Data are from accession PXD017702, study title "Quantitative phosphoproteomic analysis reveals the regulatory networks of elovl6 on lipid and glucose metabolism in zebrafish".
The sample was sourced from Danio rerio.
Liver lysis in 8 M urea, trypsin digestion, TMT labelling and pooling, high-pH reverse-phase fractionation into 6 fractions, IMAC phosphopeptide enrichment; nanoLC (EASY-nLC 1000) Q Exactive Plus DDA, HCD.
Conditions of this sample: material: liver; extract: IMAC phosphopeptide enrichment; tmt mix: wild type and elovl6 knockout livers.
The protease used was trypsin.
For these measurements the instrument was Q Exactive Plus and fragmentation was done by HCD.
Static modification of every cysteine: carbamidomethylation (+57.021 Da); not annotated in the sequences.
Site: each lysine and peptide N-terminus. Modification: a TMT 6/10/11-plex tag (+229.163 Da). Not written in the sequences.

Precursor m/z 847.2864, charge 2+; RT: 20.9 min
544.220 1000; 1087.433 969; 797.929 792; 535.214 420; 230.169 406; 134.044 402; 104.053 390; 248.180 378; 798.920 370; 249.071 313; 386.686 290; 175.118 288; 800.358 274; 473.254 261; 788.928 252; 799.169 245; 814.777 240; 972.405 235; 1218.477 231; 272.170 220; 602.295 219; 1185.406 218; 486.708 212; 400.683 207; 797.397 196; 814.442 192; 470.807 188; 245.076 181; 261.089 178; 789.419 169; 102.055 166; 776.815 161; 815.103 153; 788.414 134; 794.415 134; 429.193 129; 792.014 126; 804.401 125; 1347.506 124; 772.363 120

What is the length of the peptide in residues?
Residue count: 13.

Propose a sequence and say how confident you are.
GGEES(+79.97)EGDDMEDD
Conf.: secure

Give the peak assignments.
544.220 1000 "?"; 1087.433 969 "b9-H3PO4"; 797.929 792 "?"; 535.214 420 "?"; 230.169 406 "cleaved tag"; 134.044 402 "y1"; 104.053 390 "immonium M"; 248.180 378 "?"; 798.920 370 "?"; 249.071 313 "y2"; 386.686 290 "?"; 175.118 288 "?"; 800.358 274 "b6-H3PO4"; 473.254 261 "b3"; 788.928 252 "?"; 799.169 245 "?"; 814.777 240 "?"; 972.405 235 "b8-H3PO4"; 1218.477 231 "b10-H3PO4"; 272.170 220 "?"; 602.295 219 "b4"; 1185.406 218 "b9"; 486.708 212 "?"; 400.683 207 "?"; 797.397 196 "?"; 814.442 192 "?"; 470.807 188 "?"; 245.076 181 "?"; 261.089 178 "?"; 789.419 169 "?"; 102.055 166 "immonium E"; 776.815 161 "?"; 815.103 153 "?"; 788.414 134 "?"; 794.415 134 "?"; 429.193 129 "?"; 792.014 126 "?"; 804.401 125 "?"; 1347.506 124 "b11-H3PO4"; 772.363 120 "?"

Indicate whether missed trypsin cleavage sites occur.
Missed sites: 0.

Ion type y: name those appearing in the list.
y1 and y2.